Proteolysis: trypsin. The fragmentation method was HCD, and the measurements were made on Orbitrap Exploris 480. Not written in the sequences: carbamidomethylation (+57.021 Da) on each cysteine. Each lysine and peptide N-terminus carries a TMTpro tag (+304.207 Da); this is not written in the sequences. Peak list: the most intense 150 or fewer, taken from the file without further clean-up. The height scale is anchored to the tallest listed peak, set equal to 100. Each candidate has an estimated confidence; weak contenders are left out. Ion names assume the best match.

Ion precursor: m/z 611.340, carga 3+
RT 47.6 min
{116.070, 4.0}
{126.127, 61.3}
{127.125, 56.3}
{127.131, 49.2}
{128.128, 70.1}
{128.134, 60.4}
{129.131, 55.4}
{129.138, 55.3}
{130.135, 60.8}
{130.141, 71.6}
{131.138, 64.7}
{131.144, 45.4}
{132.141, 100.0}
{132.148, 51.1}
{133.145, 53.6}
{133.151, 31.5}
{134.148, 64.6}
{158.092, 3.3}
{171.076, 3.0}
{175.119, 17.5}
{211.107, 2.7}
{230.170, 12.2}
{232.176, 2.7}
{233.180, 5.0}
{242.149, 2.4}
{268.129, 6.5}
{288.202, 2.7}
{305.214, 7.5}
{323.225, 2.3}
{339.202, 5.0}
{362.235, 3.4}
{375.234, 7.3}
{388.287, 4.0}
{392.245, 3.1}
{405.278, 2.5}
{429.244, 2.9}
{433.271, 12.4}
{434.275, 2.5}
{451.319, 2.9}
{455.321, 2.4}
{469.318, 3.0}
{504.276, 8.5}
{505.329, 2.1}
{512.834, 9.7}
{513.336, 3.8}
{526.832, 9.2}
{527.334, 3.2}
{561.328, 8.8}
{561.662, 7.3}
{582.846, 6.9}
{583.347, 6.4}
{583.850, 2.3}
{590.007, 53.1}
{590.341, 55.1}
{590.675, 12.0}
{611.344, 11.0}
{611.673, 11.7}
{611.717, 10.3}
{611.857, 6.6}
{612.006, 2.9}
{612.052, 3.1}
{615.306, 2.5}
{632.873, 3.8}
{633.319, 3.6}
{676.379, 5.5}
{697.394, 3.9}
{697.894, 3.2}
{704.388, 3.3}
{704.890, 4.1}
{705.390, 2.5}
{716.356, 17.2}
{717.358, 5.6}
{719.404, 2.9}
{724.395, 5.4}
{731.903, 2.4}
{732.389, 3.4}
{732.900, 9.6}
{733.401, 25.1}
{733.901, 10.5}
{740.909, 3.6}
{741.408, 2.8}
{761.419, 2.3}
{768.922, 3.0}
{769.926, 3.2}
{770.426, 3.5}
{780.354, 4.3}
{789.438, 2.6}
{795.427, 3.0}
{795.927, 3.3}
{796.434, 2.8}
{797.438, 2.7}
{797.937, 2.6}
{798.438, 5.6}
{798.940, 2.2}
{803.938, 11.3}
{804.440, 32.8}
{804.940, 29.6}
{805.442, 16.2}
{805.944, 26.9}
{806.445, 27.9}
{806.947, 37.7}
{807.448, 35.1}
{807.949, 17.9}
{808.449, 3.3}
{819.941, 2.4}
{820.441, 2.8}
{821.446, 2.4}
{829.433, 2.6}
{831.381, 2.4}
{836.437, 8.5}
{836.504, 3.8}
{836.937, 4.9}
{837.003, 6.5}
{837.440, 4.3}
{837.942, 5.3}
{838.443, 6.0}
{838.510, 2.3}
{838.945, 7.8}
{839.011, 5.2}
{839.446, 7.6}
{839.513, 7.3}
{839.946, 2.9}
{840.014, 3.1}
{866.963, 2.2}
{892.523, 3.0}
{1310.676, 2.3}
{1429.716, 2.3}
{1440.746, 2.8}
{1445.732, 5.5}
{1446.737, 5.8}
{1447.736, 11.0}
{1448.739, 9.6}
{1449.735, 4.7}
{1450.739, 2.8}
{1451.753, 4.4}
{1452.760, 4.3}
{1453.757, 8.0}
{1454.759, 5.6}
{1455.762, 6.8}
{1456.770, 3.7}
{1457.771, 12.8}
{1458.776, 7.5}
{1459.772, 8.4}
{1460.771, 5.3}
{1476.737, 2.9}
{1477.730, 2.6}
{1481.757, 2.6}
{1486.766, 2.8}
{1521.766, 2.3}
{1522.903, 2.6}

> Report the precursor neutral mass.
1830.998 Da, from (m/z − 1.00728) × 3.

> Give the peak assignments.
126.127 -> reporter; 127.125 -> reporter; 127.131 -> reporter; 128.128 -> reporter; 128.134 -> reporter; 129.131 -> reporter; 129.138 -> reporter; 130.135 -> reporter; 130.141 -> reporter; 131.138 -> reporter; 131.144 -> reporter; 132.141 -> reporter; 132.148 -> reporter; 133.145 -> reporter; 133.151 -> reporter; 134.148 -> reporter; 158.092 -> y1-NH3; 175.119 -> y1; 288.202 -> y2; 305.214 -> cleaved tag; 375.234 -> y3; 392.245 -> b1; 469.318 -> b3²⁺; 504.276 -> y4; 505.329 -> b2; 526.832 -> b4²⁺; 527.334 -> b4²⁺ isotope; 590.007 -> precursor-CH4SO³⁺; 590.341 -> precursor-CH4SO³⁺ isotope; 590.675 -> precursor-CH4SO³⁺ 2nd isotope; 615.306 -> y5-H2O; 633.319 -> y5; 716.356 -> y6-CH4SO; 717.358 -> y6-CH4SO isotope; 780.354 -> y6; 820.441 -> b9-H2O²⁺; 831.381 -> y7-CH4SO; 1457.771 -> b7; 1458.776 -> b7 isotope; 1459.772 -> b7 2nd isotope; 1460.771 -> b7 3rd isotope

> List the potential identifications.
SLKDM[+15.9949]EESIR 99%

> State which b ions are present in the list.
b1, b2, b3, b4 and b7.

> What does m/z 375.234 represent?
That peak, m/z 375.234, is y3: the last 3 residues (SIR), charge 1+.